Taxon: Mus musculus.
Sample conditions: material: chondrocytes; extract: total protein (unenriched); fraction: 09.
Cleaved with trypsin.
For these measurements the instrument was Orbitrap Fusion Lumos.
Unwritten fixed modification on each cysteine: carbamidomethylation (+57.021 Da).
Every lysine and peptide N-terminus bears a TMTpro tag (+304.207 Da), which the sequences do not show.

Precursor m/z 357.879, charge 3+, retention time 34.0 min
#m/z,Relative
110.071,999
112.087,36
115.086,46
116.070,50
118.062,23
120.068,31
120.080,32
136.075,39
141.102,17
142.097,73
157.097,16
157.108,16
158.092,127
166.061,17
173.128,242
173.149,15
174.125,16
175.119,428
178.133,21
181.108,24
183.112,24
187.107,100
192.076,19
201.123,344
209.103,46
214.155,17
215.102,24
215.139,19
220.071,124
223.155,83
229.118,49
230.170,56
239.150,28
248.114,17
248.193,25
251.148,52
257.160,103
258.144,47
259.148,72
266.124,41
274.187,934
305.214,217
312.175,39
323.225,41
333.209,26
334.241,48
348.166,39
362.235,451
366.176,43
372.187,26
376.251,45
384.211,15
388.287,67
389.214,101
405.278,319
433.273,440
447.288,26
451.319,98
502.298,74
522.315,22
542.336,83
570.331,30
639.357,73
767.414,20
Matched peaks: y(1) = 175.12 | y(2) = 274.19 | y(3) = 389.21 | y(4) = 502.30 | y(5) = 639.36 | b(1) = 362.24 | b(2) = 433.27 | b(3) = 570.33 | y(1)-H2O = 157.11 | y(1)-NH3 = 158.09 | y(2)-NH3 = 257.16 | y(3)-NH3 = 372.19 | b(4)-H2O 2+ = 333.21 | a(1) = 334.24 | a(2) = 405.28 | a(3) = 542.34 | int AH-CO = 181.11 | int DV-CO = 187.11 | int ID-CO = 201.12 | int AH = 209.10 | int DV = 215.10 | int HI-CO = 223.16 | int ID = 229.12 | int HI = 251.15 | int HID = 366.18 | Imm-H = 110.07 | Imm-R-NH3 = 112.09 | whole tag = 305.21
Possible peptides:
* GAHIDVR (99%)
Elemental formula: C40[13C]7H79N13[15N]2O13 | Monoisotopic mass: 1070.6157 Da | Share of listed intensity explained: 77% | Bonds covered: 6 of 6